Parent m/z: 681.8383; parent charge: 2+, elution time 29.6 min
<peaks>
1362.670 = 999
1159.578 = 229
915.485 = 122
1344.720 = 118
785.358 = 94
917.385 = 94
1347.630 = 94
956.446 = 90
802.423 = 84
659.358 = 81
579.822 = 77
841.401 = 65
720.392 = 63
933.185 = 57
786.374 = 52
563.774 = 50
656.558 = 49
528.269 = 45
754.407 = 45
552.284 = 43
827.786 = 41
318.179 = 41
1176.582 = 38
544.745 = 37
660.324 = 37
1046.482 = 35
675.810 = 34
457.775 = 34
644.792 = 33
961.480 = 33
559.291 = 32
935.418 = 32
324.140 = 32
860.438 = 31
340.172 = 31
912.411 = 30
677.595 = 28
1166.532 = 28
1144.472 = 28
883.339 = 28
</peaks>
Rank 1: NEGEKEVMKLW
Estimated probability: 90%
Modifications: none | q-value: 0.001 | Protein: Polycomb protein SUZ12 (SUZ12, Q15022) | Protein's organism: Homo sapiens | Precursor neutral mass: 1361.662 Da
Assigned peaks: 318.179 y2 | 659.358 y5-NH3 | 786.374 b7 | 915.485 y7-H2O | 917.385 b8 | 1362.670 parent

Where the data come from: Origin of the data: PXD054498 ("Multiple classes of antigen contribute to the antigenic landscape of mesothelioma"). Biological source: Homo sapiens. Recorded for this sample: material: pleural effusion cells; clinical group: epithelioid malignant pleural mesothelioma; extract: HLA class I peptides (W6/32 immunoprecipitation). The spectra come from peptides that were not subjected to protease digestion. Measurements were performed with Bruker Daltonics timsTOF series as the instrument.